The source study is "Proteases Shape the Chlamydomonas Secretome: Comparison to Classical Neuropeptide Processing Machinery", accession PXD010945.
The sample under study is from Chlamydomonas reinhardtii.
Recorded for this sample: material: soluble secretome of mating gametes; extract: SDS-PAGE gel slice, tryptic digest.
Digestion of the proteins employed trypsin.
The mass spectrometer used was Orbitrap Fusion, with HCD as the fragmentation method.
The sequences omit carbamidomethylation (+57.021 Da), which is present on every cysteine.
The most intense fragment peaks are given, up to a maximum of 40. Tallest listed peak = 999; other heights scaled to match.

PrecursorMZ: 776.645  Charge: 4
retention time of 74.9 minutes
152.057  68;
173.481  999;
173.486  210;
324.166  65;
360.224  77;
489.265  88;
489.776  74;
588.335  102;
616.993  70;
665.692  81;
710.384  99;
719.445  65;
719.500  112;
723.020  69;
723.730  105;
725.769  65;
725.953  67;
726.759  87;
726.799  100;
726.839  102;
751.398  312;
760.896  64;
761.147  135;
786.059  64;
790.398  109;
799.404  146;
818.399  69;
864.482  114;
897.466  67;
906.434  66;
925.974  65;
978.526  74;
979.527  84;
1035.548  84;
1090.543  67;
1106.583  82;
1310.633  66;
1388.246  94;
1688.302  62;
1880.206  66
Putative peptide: VSHSSLVGSKPTVCASPVGM[Oxidation]AGNLYVEGGVK (0.90)
Modifications: oxidation on M20
Backbone bonds with an ion: 13 of 30
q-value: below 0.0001
Precursor neutral mass: 3102.551 Da
Residues the ladder does not order: V1-H3, S4-V7, G8-S16, P17-V18, G28-K31
Peaks accounted for:
152.057  68 n/a;
173.481  999 n/a;
173.486  210 n/a;
324.166  65 b_3;
360.224  77 y_4;
489.265  88 y_5;
489.776  74 n/a;
588.335  102 y_6;
616.993  70 n/a;
665.692  81 n/a;
710.384  99 b_7;
719.445  65 n/a;
719.500  112 n/a;
723.020  69 n/a;
723.730  105 n/a;
725.769  65 n/a;
725.953  67 n/a;
726.759  87 n/a;
726.799  100 n/a;
726.839  102 n/a;
751.398  312 y_7;
760.896  64 n/a;
761.147  135 n/a;
786.059  64 n/a;
790.398  109 b_16-H2O(2+);
799.404  146 b_16(2+);
818.399  69 n/a;
864.482  114 y_8;
897.466  67 b_18(2+);
906.434  66 n/a;
925.974  65 b_19(2+);
978.526  74 y_9;
979.527  84 y_9 13C;
1035.548  84 y_10;
1090.543  67 n/a;
1106.583  82 y_11;
1310.633  66 y_13;
1388.246  94 n/a;
1688.302  62 n/a;
1880.206  66 n/a